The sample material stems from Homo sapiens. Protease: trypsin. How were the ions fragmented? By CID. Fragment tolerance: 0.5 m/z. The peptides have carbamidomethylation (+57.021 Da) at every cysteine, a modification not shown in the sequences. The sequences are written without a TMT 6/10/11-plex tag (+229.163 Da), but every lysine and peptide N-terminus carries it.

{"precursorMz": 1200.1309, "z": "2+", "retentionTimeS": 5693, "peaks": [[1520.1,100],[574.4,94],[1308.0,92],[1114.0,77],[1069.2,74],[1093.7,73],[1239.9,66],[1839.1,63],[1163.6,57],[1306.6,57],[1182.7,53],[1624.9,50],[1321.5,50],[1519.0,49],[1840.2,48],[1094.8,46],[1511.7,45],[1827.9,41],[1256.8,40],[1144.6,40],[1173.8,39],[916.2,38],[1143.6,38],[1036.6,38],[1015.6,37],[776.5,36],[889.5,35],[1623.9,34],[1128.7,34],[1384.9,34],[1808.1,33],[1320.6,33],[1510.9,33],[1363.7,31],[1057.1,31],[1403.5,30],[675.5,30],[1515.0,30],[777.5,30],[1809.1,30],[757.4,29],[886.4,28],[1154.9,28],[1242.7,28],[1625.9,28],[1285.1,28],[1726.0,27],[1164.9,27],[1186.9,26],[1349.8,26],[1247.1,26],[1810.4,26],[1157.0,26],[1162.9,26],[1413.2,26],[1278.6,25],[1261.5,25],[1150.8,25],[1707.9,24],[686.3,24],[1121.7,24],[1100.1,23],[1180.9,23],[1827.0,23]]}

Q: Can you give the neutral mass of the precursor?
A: 2398.247 Da = 2 × (m/z − 1.00728).

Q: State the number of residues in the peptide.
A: A total of 19 residues.

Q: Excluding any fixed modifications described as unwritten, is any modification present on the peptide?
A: No, none.

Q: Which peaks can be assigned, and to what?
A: 574.4 (y3), 1093.7 (y8), 1306.6 (b11), 1094.8 (y8 isotope), 1827.9 (y15), 1256.8 (y9), 1143.6 (b10), 1036.6 (y7), 1015.6 (b9), 776.5 (y5), 889.5 (y6), 1623.9 (b14), 1384.9 (y10), 1363.7 (b12), 675.5 (y4), 757.4 (b7 or y11²⁺), 886.4 (b8), 1707.9 (b15-NH3)

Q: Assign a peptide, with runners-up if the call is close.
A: AAEAGGAEEQYGFLTTPTK
P(correct): 99%
Lower-ranked matches: n/a

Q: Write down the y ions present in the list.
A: y3, y4, y5, y6, y7, y8, y9, y10 and y15.

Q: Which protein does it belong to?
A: Microtubule-associated protein 1B (MAP1B, P46821), residues 1052 to 1070.

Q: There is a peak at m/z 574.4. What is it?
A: m/z 574.4 is labelled y3, which refers to the last 3 residues (PTK), charge 1+.